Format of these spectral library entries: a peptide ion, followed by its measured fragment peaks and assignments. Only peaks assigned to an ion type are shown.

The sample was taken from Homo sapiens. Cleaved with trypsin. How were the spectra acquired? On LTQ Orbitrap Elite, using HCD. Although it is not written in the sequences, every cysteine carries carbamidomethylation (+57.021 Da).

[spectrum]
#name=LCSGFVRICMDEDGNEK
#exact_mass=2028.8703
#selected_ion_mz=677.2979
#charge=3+
m/z,RelativeIntensity,Annotation
120.080,0.15,imm F
129.102,0.27,y1-H2O
130.086,0.16,y1-NH3
133.043,0.14,imm C(cam)
147.113,0.18,y1
246.126,0.22,a2
258.144,0.13,y2-H2O
274.122,0.24,b2
276.155,0.12,y2
292.130,0.06,internal SGF
390.196,0.07,y3
447.221,0.35,y4
562.242,0.10,y5
691.290,0.14,y6
733.319,0.08,y12(2+)
806.318,0.07,y7
806.853,0.07,y13(2+)
835.364,0.46,y14(2+)
869.878,0.12,y15-H2O(2+)
878.886,1.00,y15(2+)
950.388,0.14,y16-NH3(2+)
958.898,0.47,y16(2+)
1210.478,0.09,y10
Est. probability: 0.99

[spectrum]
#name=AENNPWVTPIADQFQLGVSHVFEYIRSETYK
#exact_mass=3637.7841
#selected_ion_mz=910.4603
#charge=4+
m/z,RelativeIntensity,Annotation
120.081,1.00,imm F
129.102,0.20,y1-H2O
136.076,0.33,imm Y
171.113,0.19,internal LG
173.092,0.25,a2
183.149,0.43,internal PI-CO
201.087,0.34,b2
211.143,0.25,internal PI
229.093,0.28,internal NN
244.092,0.24,internal EN
256.145,0.38,internal PW-CO
276.134,0.19,internal QF
284.140,0.91,internal PW
315.129,0.38,b3
383.206,0.46,internal PWV
397.206,0.32,internal PIAD
412.144,0.21,b4-NH3
429.170,0.33,b4
484.253,0.29,internal PWVT
509.196,0.19,b5-NH3
695.281,0.19,b6-NH3
783.392,0.28,y6
786.391,0.20,y12(2+)
794.349,0.23,b7-NH3
811.374,0.18,b7
829.909,0.27,y13(2+)
895.397,0.26,b8-NH3
907.961,0.88,y15(2+)
943.480,0.26,y24(3+)
943.816,0.56,y24(3+) M+1
964.497,0.55,y16(2+)
964.999,0.74,y16(2+) M+1
1020.026,0.26,y17-NH3(2+)
1028.529,0.34,y17(2+)
1029.024,0.52,y17(2+) M+1
1059.555,0.26,y8
1102.072,0.49,y18(2+)
1157.590,0.31,y19-NH3(2+)
1166.084,0.28,y19(2+)
1223.612,0.31,y20(2+)
1224.108,0.60,y20(2+) M+1
1259.132,0.69,y21(2+)
1315.652,0.18,y22(2+)
1335.654,0.59,y10
1364.197,0.71,y23(2+)
1414.724,0.23,y24(2+)
1415.215,0.57,y24(2+) M+1
1416.693,0.18,y11-H2O
1434.722,0.23,y11
Est. probability: 0.90

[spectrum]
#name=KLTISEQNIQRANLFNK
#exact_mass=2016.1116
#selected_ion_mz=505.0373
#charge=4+
m/z,RelativeIntensity,Annotation
120.081,0.56,imm F
129.102,1.00,y1-H2O
130.086,0.22,y1-NH3
147.113,0.28,y1
187.144,0.14,internal LT-CO
199.071,0.11,internal SE-H2O
215.140,0.07,internal LT
217.081,0.09,internal SE
224.175,0.06,b2-H2O
242.186,0.12,b2
243.109,0.06,internal QN
243.144,0.06,y2-H2O
244.129,0.17,y2-NH3
261.156,0.40,y2
343.235,0.19,b3
408.224,0.17,y3
428.324,0.12,a4
431.748,0.06,y7(2+)
438.303,0.06,b4-H2O
456.319,0.32,b4
487.263,0.11,y8-NH3(2+)
495.777,0.47,y8(2+)
525.341,0.18,b5-H2O
543.346,0.10,b5
552.320,0.35,y9(2+)
600.826,0.11,y10-NH3(2+)
609.341,0.39,y10(2+)
664.858,0.22,y11-NH3(2+)
672.391,0.21,b6
673.376,0.16,y11(2+)
729.384,0.06,y12-NH3(2+)
800.444,0.10,b7
914.494,0.10,b8
Est. probability: 0.99